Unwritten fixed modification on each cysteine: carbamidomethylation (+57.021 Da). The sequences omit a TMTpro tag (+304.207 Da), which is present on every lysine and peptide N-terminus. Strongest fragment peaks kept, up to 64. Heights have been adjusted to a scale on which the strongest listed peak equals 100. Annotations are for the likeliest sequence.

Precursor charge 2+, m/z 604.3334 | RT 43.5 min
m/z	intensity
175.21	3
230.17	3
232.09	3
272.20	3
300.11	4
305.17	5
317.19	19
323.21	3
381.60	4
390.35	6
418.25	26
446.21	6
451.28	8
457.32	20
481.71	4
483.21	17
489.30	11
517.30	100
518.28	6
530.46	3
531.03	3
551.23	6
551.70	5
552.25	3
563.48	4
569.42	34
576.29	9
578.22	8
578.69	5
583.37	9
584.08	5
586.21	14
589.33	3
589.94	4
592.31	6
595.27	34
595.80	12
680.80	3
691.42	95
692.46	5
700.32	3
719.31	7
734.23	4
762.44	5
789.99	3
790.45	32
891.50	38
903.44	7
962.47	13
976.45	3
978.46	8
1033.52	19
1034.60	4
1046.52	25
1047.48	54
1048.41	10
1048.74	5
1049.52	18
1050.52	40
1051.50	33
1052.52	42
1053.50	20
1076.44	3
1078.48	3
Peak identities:
517.30  y(5)
691.42  b(4)
891.50  b(6)
595.27  p-H2O++
790.45  y(8)
418.25  b(1)
1033.52  b(8)
317.19  y(3)
962.47  b(7)
489.30  b(2)
576.29  b(3)
719.31  y(7)
390.35  a(1)
446.21  y(4)
518.28  y(5) isotope
762.44  b(5)
692.46  b(4) isotope
300.11  y(3)-NH3
1034.60  b(8) isotope
175.21  y(1)
Proposed sequence: LASDAEAAR
Estimated confidence: very high, 99%
Competing matches: n/a
Modified residues: only the fixed ones; Monoisotopic mass: 1206.6529 Da; Error: -0.5 ppm; Backbone bonds with an ion: 8 of 8; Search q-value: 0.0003; From protein: Putative M protein (KY5_5515c, A0A291QGF4); Location: 175-183; Residues whose order the peaks leave open: none

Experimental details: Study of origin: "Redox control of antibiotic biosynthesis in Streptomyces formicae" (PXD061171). Biological source: Streptomyces formicae. Recorded for this sample: material: whole-cell biomass; medium: SFM agar; time: 5 days growth. Enzymatic digestion was performed using trypsin. Instrument = Orbitrap Eclipse; fragmentation = CID. Expect fragment mass errors of up to 0.5 m/z.